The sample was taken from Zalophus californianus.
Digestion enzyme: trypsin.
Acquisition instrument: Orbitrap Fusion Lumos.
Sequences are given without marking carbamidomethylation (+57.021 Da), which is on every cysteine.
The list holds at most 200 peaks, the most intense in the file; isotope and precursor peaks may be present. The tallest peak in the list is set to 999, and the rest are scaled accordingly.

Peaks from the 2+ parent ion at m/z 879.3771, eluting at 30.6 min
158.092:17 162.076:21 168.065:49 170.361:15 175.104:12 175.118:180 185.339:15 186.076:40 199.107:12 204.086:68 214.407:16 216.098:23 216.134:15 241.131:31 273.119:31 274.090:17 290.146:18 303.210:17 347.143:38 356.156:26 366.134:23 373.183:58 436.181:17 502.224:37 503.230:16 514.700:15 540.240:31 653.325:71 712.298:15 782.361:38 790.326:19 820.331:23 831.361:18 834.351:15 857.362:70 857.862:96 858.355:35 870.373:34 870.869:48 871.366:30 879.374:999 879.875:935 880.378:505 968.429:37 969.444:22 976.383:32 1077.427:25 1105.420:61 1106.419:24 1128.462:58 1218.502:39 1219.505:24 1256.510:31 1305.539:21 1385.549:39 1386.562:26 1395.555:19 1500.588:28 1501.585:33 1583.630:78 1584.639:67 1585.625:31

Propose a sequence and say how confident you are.
TRDEQCGEELSYDR - 99%

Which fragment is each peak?
y1-NH3 (158.09); y1 (175.12); b2-NH3 (241.13); y2-NH3 (273.12); y2 (290.15); b3-NH3 (356.16); b3 (373.18); y3-NH3 (436.18); b4 (502.22); b4 iso1 (503.23); y4 (540.24); y5 (653.33); y6 (782.36); y13-NH3²⁺ (820.33); precursor-H2O²⁺ (870.37); precursor-H2O²⁺ iso1 (870.87); precursor-H2O²⁺ iso2 (871.37); precursor²⁺ (879.37); precursor²⁺ iso1 (879.88); precursor²⁺ iso2 (880.38); y8 (968.43); b8 (976.38); a9 (1077.43); b9 (1105.42); b9 iso1 (1106.42); y9 (1128.46); b10 (1218.50); b10 iso1 (1219.51); y10 (1256.51); b11 (1305.54); y11 (1385.55); y11 iso1 (1386.56); y12 (1500.59); y12 iso1 (1501.59); b13 (1583.63); b13 iso1 (1584.64)